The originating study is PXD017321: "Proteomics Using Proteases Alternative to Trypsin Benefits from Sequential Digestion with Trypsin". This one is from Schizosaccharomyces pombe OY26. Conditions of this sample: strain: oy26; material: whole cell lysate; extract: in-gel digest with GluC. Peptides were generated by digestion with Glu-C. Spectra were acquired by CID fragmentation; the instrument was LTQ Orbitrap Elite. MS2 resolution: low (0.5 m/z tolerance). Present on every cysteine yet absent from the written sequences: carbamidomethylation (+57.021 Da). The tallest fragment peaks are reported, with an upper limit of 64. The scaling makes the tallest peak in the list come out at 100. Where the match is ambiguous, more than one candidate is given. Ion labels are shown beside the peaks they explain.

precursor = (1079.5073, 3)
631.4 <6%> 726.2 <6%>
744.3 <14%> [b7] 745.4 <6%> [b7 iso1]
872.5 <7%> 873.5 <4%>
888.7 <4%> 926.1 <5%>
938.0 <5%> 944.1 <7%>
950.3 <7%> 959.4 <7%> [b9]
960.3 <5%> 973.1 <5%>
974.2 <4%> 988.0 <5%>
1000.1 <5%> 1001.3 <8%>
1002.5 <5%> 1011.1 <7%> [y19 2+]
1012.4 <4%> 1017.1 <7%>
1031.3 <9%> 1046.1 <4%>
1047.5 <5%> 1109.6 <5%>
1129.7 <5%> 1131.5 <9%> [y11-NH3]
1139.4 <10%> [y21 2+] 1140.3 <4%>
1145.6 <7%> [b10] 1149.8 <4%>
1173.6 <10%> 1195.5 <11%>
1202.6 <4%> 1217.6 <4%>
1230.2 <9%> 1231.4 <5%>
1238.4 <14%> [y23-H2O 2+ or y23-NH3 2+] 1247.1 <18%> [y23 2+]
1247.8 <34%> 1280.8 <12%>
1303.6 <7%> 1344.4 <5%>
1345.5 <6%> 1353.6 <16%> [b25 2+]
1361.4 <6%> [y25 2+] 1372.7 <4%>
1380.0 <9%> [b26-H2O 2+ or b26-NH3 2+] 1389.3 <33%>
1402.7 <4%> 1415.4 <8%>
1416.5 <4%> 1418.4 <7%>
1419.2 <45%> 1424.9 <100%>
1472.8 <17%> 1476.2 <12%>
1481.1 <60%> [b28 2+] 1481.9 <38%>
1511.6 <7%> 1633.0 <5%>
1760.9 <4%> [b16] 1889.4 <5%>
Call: TDAIDDISQWADNSDLKSIKQDSSAAAIEE
Match confidence: highly likely, 90%
Mods: none
Monoisotopic mass: 3235.5004 Da
Precursor mass error: -0.1 ppm
Intensity explained: 26%
Cleavages seen: 8 of 29
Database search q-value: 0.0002
Source protein: Uncharacterized protein C3B8.09 (SPBC3B8.09, Q1MTS0)
Neutral mass: 3235.500 Da
Order not shown by the fragments: T1-D5, D6-I7, S8-Q9, D12-L16, K17-A25, A26-I28